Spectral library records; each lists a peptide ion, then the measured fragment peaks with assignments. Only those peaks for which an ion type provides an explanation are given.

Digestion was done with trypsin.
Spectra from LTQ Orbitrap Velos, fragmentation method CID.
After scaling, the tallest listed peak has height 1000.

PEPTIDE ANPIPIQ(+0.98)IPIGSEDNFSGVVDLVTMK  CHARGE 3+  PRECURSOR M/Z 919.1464
368.229 : 73 <a4>, 379.200 : 179 <y3>, 396.223 : 290 <b4>, 478.268 : 65 <y4>, 591.352 : 34 <y5>, 706.377 : 182 <y6>, 735.402 : 161 <b7>, 805.446 : 279 <y7>, 831.462 : 57 <b8-NH3>, 848.486 : 754 <b8>
945.460 : 36 <y18-H2O 2+>, 954.472 : 876 <y18 2+>, 961.542 : 165 <y9>, 1011.017 : 282 <y19 2+>, 1048.569 : 308 <y10>, 1058.628 : 104 <b10>, 1067.030 : 38 <y20-NH3 2+>, 1075.533 : 92 <y20 2+>, 1171.607 : 90 <y22-H2O 2+>, 1180.607 : 1000 <y22 2+>
1195.648 : 34 <y11>
P(correct): 95%

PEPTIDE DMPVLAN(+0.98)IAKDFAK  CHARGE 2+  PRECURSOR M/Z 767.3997
344.127 : 14 <b3>, 365.217 : 60 <y3>, 443.193 : 51 <b4>, 480.243 : 55 <y4>, 496.276 : 47 <internal PVLAN(+0.98)>, 546.307 : 49 <y10 2+>, 556.278 : 47 <b5>, 608.339 : 46 <y5>, 627.318 : 34 <b6>, 635.360 : 38 <y12-H2O 2+>
644.367 : 1000 <y12 2+>, 679.375 : 66 <y6>, 709.887 : 315 <y13 2+>, 742.335 : 19 <b7>, 792.458 : 76 <y7>, 855.419 : 19 <b8>, 907.487 : 111 <y8>, 926.454 : 29 <b9>, 978.526 : 178 <y9>, 1091.610 : 96 <y10>
1169.587 : 84 <b11>, 1287.722 : 48 <y12>, 1316.653 : 16 <b12>, 1387.684 : 39 <b13>
P(correct): 99%

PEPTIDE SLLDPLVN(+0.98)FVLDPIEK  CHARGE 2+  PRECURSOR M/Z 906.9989
314.207 : 38 <b3>, 425.237 : 50 <internal DPLV>, 429.233 : 300 <b4>, 486.290 : 1000 <y4>, 601.317 : 933 <y5>, 639.368 : 143 <b6>, 671.376 : 39 <internal PLVN(+0.98)FV>, 692.887 : 480 <y12 2+>, 714.400 : 537 <y6>, 720.429 : 60 <b7-H2O>
738.436 : 641 <b7>, 750.400 : 117 <y13 2+>, 750.902 : 123 <y13 2+ M+1>, 806.943 : 213 <y14 2+>, 813.467 : 273 <y7>, 853.463 : 181 <b8>, 960.537 : 228 <y8>, 1000.531 : 173 <b9>, 1075.563 : 827 <y9>, 1081.592 : 86 <b10-H2O>
1099.600 : 333 <b10>, 1174.633 : 223 <y10>, 1194.677 : 89 <b11-H2O>, 1212.685 : 521 <b11>, 1327.709 : 567 <b12>, 1384.766 : 946 <y12>, 1499.791 : 249 <y13>, 1537.846 : 54 <b14>, 1612.878 : 35 <y14>, 1666.886 : 69 <b15>
P(correct): 99%